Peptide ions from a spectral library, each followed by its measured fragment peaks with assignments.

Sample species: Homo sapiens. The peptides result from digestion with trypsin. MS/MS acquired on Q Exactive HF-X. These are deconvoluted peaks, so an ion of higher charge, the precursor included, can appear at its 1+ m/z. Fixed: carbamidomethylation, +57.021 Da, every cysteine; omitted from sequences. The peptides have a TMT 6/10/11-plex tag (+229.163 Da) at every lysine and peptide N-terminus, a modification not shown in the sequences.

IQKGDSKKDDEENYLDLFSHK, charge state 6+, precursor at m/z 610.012
110.0713 150 immonium H
120.0808 320 immonium F
136.0757 66 immonium Y
138.0550 80
204.0867 65
230.1703 245 tag ion
248.1809 62
376.2758 269 y1
388.2394 146
507.3130 57
513.3348 296 y2
535.3081 150
600.3668 207 y3
606.3452 89
662.3262 265
747.4366 68 y4
1000.6210 67 b5
1048.6052 124
1155.7874 286
1219.7898 332
1260.6874 69
1420.7158 69
1623.8624 342
1671.9091 63
1828.0299 293 parent^2+
1875.1013 46
1917.1960 89 b9
2032.2225 162 b10
2161.2668 46 b11
2174.1030 81
2290.3120 68 b12
2404.3523 320 b13
2539.4221 172 a14
2566.4143 49
2567.4158 174 b14
2621.3911 50
2638.4065 226 y16-NH3
2778.5044 60 b16-NH3
2795.5278 999 b16
2835.4236 119
Certainty: firm, 99%